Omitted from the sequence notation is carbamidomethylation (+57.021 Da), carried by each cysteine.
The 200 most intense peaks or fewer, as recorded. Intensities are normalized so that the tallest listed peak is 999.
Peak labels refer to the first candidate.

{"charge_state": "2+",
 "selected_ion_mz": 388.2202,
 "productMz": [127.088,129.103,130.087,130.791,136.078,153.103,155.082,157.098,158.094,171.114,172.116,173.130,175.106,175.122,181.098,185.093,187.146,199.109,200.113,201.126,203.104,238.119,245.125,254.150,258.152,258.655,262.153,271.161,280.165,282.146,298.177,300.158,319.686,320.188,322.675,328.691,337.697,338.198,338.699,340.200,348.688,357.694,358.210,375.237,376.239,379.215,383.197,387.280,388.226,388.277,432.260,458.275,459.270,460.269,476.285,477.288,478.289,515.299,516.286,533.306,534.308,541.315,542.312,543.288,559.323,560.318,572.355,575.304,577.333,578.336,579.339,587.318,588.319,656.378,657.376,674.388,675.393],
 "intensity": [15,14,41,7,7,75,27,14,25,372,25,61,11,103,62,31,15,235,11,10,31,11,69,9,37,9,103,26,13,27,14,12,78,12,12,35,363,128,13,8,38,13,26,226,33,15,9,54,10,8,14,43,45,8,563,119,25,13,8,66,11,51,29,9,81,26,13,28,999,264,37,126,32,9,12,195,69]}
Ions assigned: 175.122 y_1 +R, 262.153 y_2 +S, 375.237 y_3 +L, 476.285 y_4 +T, 577.333 y_5 +T, 674.388 y_6 +P, 337.697 y_6 2+, 199.109 b_2 +TP, 300.158 b_3 +T, 158.094 y_1-NH3, 245.125 y_2-NH3, 358.210 y_3-NH3, 458.275 y_4-H2O, 559.323 y_5-H2O, 280.165 y_5-H2O 2+, 656.378 y_6-H2O, 328.691 y_6-H2O 2+, 181.098 b_2-H2O, 282.146 b_3-H2O, 383.197 b_4-H2O, 171.114 a_2, 379.215 parent-H2O 2+, 173.130 int LS-CO, 185.093 int TT-H2O, 201.126 int LS, 203.104 int TT, 172.116 a_2 iso1, 200.113 b_2 iso1, 338.198 y_6 2+ iso1, 338.699 y_6 2+ iso2, 376.239 y_3 iso1, 477.288 y_4 iso1, 478.289 y_4 iso2, 578.336 y_5 iso1, 579.339 y_5 iso2, 675.393 y_6 iso1
Peptide candidates:
  TPTTLSR: 99%
Intensity explained: 81%; Cleavages seen: 6 of 6; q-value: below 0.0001; Precursor neutral mass: 774.426 Da; Order not shown by the fragments: none

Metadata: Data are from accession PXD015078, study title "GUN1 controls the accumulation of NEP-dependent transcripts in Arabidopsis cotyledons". Derived from Arabidopsis thaliana. Conditions of this sample: strain: Col-0; genotype: wild type; material: seedlings (cotyledons); treatment: lincomycin; time: 6 days after sowing; extract: soluble protein fraction. The proteins underwent trypsin digestion. Instrument: Q Exactive.